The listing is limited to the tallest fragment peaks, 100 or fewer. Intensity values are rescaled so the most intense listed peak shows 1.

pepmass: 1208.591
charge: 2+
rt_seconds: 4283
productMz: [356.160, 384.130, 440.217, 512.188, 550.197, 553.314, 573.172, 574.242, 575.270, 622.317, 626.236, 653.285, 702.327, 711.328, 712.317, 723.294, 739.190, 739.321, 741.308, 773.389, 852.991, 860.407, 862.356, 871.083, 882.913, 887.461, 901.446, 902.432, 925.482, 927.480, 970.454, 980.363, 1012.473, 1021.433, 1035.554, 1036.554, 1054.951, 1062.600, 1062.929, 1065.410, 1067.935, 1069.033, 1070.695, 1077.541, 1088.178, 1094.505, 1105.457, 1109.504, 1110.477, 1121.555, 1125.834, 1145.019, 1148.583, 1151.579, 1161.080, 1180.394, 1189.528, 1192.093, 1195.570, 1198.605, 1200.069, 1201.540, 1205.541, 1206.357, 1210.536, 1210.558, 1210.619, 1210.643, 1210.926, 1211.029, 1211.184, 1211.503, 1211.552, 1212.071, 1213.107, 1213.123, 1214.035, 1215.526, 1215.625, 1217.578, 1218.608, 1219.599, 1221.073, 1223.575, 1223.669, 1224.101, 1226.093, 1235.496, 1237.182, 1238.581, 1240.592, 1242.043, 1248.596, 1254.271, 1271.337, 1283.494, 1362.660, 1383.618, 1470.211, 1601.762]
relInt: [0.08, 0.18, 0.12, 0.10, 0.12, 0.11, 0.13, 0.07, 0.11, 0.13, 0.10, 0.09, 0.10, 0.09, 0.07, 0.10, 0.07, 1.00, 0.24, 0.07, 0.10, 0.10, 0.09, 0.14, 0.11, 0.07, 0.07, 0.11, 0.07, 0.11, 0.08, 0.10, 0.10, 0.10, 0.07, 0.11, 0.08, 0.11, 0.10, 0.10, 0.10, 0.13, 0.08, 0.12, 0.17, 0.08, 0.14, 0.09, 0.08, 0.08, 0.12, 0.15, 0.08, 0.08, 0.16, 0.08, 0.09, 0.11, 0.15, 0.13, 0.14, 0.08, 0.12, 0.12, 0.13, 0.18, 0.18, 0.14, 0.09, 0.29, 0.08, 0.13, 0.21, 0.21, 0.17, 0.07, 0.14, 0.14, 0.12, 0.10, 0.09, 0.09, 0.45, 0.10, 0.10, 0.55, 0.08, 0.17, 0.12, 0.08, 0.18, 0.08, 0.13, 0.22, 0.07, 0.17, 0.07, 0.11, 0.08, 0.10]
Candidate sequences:
#1 MDHQNIPPLNNLQWYIYEK (very likely)
Chemical formula: C111H162N28O31S
Intensity explained: 14%
Backbone bonds with an ion: 5 of 18
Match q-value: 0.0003
Protein match: Gastrokine-2 (GKN2, Q86XP6)
Position in protein: 86-104
Order taken from the database: M1-H3, P7-Q13, W14-K19
Ion assignments:
ion	m/z
b3	384.130
b4	512.188
b5	626.236
a6	711.328
b6	739.321
y14-NH3++	887.461
y6	901.446
y7-NH3	1012.473
p-NH3++	1200.069

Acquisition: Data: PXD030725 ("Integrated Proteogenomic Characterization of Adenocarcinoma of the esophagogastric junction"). Taxonomy: Homo sapiens. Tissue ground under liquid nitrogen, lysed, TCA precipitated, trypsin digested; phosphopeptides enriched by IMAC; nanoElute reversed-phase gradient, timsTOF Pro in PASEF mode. Sample details: material: esophagogastric junction tissue. Peptides were produced with trypsin as the protease.